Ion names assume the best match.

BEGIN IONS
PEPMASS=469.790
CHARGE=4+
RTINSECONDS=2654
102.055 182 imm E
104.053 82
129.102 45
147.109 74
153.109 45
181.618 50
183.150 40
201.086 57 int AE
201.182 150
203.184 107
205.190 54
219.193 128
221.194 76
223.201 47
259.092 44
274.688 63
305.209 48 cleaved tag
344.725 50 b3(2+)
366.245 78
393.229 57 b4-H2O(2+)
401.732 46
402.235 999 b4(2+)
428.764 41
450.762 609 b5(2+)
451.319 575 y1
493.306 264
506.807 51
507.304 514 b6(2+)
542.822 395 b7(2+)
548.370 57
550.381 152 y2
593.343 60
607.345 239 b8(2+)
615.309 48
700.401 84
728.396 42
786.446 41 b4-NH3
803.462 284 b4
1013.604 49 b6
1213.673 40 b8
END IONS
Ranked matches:
#1 (+304.21)-RVQDPLAELVK(+304.21) (confident, 99%)
Modifications: an iTRAQ 8-plex tag on the N-terminus and an iTRAQ 8-plex tag on K11 | Calculated mass: 1875.1403 Da | Explained intensity: 71% | Measured neutral mass: 1875.131 Da

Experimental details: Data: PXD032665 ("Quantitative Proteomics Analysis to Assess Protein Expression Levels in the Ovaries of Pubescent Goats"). Sample: Capra hircus. Experimental condition: strain: Anhui white goat; material: ovary; itraq mix: prepubertal and pubertal ovaries. Peptides were generated by digestion with trypsin. Source instrument: Q Exactive HF.